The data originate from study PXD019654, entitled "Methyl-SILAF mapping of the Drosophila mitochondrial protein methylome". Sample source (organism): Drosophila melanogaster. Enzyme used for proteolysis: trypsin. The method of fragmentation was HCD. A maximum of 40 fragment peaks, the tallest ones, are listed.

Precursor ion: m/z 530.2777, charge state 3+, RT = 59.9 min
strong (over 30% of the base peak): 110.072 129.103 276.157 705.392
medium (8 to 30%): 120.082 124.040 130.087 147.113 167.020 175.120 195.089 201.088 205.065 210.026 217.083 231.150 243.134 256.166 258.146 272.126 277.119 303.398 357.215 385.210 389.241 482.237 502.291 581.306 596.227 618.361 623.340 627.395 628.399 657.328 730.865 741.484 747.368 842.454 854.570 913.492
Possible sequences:
1. KFEAAEAHSSGLVSR (confident)
Elemental formula: C68H109N21O23
Explained intensity: 39%
Bonds covered: 7 of 14
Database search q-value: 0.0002
Taxon: Drosophila melanogaster
Precursor neutral mass: 1587.811 Da
Residues the ladder does not order: E3-E6, S10-S14
Fragment matches: 705.39 is y(7), 110.07 is imm H, 258.15 is internal SGL, 842.45 is y(8), 618.36 is y(6), 913.49 is y(9), 120.08 is imm F, 175.12 is y(1), 747.37 is b(7), 272.13 is internal EAA, 730.87 is y(14)^2, 657.33 is y(13)^2, 357.22 is internal SGLV